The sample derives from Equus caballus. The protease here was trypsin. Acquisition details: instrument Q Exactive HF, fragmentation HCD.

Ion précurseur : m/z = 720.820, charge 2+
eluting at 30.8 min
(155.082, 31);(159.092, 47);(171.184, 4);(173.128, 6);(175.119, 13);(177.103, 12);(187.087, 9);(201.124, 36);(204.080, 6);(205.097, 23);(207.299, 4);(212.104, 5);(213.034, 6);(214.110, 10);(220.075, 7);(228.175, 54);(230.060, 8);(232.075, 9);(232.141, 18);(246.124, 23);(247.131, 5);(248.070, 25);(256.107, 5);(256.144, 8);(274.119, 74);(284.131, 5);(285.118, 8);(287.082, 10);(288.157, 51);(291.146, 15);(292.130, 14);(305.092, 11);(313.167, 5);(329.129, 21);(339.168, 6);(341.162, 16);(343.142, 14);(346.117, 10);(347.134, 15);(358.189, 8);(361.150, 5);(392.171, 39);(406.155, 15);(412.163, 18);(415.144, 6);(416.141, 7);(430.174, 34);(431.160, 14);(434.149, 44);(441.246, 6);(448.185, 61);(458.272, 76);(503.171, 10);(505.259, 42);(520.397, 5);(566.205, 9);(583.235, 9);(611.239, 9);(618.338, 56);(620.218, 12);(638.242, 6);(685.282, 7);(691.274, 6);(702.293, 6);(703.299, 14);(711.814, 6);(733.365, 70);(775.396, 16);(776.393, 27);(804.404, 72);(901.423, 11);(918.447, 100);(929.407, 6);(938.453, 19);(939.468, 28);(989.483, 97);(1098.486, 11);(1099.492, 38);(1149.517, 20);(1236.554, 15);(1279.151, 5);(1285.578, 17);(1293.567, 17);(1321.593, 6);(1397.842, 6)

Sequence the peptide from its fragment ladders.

A precursor at m/z 720.820 with charge 2+ means a neutral mass of 1439.625 Da.

y series | from C-terminus | start H2O + H+ (19.018):
y1 175.119: +156.101 = R
y2 232.141: +57.022 = G
y3 392.171: +160.030 = C(+57.02)
y4 505.259: +113.088 = L/I
y5 618.338: +113.079 = L/I
y6 733.365: +115.027 = D
y7 804.404: +71.039 = A
y8 918.447: +114.043 = N
y9 989.483: +71.036 = A
y10 1149.517: +160.034 = C(+57.02)
y11 1236.554: +87.037 = S
y12 1293.567: +57.013 = G
Spacing between the final y ion and MH+: 147.07 = F

We read the b series from the N-terminus, starting from a proton (1.007):
b2 205.097: +204.090 = perhaps F + G (order unknown)
b3 292.130: +87.033 = S

The matching peptide is FGSC[+57.0215]ANADILC[+57.0215]GR; 1439.629 Da is its calculated mass. Caveat: nothing in these steps tells L from I.

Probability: 0.99
Peak labels: 175.119 y1, 177.103 a2, 187.087 b2-H2O, 204.080 internal C[+57.0215]A-CO, 205.097 b2, 220.075 internal SC[+57.0215]-CO, 230.060 internal SC[+57.0215]-H2O, 232.075 internal C[+57.0215]A, 232.141 y2, 248.070 internal SC[+57.0215], 274.119 b3-H2O, 287.082 internal GSC[+57.0215]-H2O, 292.130 b3, 305.092 internal GSC[+57.0215], 346.117 internal C[+57.0215]AN, 392.171 y3, 434.149 b4-H2O, 505.259 y4, 618.338 y5, 620.218 b6-NH3, 711.814 prec-H2O^2, 733.365 y6, 804.404 y7, 901.423 y8-NH3, 918.447 y8, 989.483 y9, 1149.517 y10, 1236.554 y11, 1293.567 y12